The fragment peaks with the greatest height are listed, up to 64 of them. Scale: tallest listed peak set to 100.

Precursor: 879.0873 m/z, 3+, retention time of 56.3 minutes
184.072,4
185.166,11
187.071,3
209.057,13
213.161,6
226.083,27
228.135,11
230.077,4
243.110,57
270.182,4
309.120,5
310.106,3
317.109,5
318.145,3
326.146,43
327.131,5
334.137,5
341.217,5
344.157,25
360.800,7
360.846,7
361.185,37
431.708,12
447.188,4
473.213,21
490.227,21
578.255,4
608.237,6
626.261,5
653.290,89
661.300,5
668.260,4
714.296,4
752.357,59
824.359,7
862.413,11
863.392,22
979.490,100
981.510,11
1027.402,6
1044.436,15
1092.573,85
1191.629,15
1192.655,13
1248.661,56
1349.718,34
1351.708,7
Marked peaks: [(185.166, "VL-CO internal"), (187.071, "EG internal"), (213.161, "VL internal"), (226.083, "b2-NH3"), (228.135, "VQ internal"), (230.077, "DN internal"), (243.110, "b2"), (270.182, "GVL internal"), (317.109, "SDN internal"), (318.145, "y5-H2O++"), (326.146, "b3-H2O"), (327.131, "b3-NH3"), (341.217, "LVQ internal"), (344.157, "b3"), (361.185, "y3"), (431.708, "y7-H2O++"), (473.213, "b4-H2O"), (490.227, "y4"), (578.255, "b5"), (653.290, "y5"), (661.300, "b6-H2O"), (752.357, "y6"), (824.359, "b7-H2O"), (862.413, "y7-H2O"), (863.392, "y7-NH3"), (979.490, "y8"), (1027.402, "b9-NH3"), (1044.436, "b9"), (1092.573, "y9"), (1191.629, "y10"), (1248.661, "y11"), (1349.718, "y12")]
Proposed peptide: NQTFSTYSDNQTGVLVQVYEGER (firm, 99%)
Molecular formula: C113H171N31O42 | Calculated monoisotopic mass: 2634.2198 Da | Intensity explained: 89% | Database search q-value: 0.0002 | Protein: Heat shock cognate 70 kDa protein 2 (hspE-1, Q557E0) | Residues: 424-446

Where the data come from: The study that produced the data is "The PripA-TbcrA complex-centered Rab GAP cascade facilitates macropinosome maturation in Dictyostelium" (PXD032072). The sample comes from Dictyostelium discoideum. Protease: trypsin. Instrument used: Q Exactive. Fragmentation used: HCD.